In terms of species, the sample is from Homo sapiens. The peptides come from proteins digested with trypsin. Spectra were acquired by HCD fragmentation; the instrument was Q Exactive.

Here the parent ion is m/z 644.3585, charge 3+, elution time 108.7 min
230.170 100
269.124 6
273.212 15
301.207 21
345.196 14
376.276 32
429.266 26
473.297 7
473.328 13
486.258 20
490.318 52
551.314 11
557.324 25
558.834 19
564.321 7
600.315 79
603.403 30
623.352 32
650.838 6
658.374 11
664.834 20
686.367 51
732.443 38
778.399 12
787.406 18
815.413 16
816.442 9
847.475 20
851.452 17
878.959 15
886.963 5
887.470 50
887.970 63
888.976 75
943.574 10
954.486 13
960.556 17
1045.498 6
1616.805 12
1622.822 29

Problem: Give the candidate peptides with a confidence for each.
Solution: [+229.1629]-AQQEERLDEINK[+229.1629] (99%)

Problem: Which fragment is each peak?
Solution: 230.170 tag ion, 273.212 a1, 301.207 b1, 376.276 y1, 429.266 b2, 473.297 y2-17, 486.258 b6^2, 490.318 y2, 557.324 b3, 558.834 y7^2, 600.315 b8^2, 603.403 y3, 623.352 y8^2, 658.374 a4, 664.834 b9^2, 686.367 b4, 732.443 y4, 778.399 b11^2, 815.413 b5, 847.475 y5, 954.486 b6-17, 960.556 y6

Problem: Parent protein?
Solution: Allograft inflammatory factor 1 (AIF1, P55008), residues 18 to 29.

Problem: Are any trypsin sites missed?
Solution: Missed sites: 1, after R6.